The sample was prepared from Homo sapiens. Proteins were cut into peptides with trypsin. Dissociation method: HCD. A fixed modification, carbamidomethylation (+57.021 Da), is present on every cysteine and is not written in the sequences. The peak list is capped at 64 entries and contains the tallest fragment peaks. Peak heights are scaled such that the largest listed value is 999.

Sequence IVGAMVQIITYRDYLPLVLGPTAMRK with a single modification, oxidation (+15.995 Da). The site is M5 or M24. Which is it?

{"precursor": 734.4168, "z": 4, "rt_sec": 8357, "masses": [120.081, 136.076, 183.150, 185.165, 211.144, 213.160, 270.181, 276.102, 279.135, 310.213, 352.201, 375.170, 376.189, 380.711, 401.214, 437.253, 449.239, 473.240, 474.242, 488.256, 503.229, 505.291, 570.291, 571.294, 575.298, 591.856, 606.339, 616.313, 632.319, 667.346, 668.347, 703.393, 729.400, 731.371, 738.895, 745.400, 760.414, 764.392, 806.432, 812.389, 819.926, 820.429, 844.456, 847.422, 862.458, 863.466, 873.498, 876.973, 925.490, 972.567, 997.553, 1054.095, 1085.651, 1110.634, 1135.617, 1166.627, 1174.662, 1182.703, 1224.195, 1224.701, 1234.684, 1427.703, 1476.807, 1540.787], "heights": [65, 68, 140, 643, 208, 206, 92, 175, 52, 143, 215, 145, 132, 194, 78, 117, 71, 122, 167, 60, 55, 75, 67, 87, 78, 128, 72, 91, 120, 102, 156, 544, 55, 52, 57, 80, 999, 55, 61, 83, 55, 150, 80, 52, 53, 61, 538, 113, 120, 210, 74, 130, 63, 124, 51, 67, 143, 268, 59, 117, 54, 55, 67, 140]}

The modification is placed on M5, which gives IVGAM(ox)VQIITYRDYLPLVLGPTAMRK. The evidence from y6 at 703.393, y7 at 760.414 and y11 at 1182.703 fits M5 and not M24.

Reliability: very strong, 99%
Fragment assignments:
136.076	Imm-Y
183.150	internal LP-CO
185.165	a2
211.144	internal LP
213.160	b2
270.181	b3
276.102	internal GAM(ox)
310.213	internal PLV
352.201	y6++
375.170	internal M(ox)VQ
380.711	y7++
437.253	y8++
488.256	b5
505.291	y4
591.856	y11++
606.339	y5
703.393	y6
738.895	b13++
760.414	y7
820.429	b14++
873.498	y8
876.973	b15++
925.490	b16++
972.567	y9
997.553	y17++
1054.095	y18++
1085.651	y10
1110.634	y19++
1174.662	y20++
1182.703	y11
1224.195	y21++
1224.701	y21++ iso1